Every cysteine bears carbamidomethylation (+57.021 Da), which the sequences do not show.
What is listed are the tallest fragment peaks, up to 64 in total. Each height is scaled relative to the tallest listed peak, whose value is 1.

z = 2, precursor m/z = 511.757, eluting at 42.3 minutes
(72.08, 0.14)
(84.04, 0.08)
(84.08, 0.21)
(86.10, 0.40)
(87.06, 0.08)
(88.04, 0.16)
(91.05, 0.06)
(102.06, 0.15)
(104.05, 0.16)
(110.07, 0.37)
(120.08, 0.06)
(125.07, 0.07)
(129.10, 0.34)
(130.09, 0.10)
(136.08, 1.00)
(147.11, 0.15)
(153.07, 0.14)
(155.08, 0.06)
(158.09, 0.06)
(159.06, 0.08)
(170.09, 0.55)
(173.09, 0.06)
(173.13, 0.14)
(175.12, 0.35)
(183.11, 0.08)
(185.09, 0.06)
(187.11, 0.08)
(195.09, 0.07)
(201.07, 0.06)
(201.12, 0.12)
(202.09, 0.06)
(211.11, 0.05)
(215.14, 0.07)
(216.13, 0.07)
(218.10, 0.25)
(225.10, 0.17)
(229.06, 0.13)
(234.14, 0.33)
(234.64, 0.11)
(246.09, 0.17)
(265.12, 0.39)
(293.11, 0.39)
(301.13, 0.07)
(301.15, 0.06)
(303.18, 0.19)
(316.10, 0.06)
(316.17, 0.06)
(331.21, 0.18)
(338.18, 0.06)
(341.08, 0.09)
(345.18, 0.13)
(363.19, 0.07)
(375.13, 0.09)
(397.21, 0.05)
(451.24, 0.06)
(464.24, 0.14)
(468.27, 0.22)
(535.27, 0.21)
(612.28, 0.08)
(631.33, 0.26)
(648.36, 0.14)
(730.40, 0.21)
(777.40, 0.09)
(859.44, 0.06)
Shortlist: {"YEVYHGVR": "99%"}
Modified residues: none | Calculated mass: 1021.4981 Da | Intensity explained: 40% | Backbone bonds with an ion: 6 of 7 | Species: Staphylococcus aureus | Observed mass: 1021.499 Da
Fragment matches: 72.08 (imm(V)) | 84.04 (imm(E-H2O)) | 102.06 (imm(E)) | 110.07 (imm(H)) | 136.08 (imm(Y)) | 158.09 (y1-NH3) | 175.12 (y1) | 234.64 (y4 2+) | 265.12 (a2) | 293.11 (b2) | 316.17 (y5 2+) | 331.21 (y3) | 451.24 (y4-NH3) | 468.27 (y4) | 631.33 (y5) | 730.40 (y6) | 859.44 (y7)

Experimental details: Organism(s): Staphylococcus aureus. Recorded for this sample: strain: SA191REV (sequence type 239); material: cells; medium: LB. Enzyme: trypsin. Data were collected on Q Exactive HF.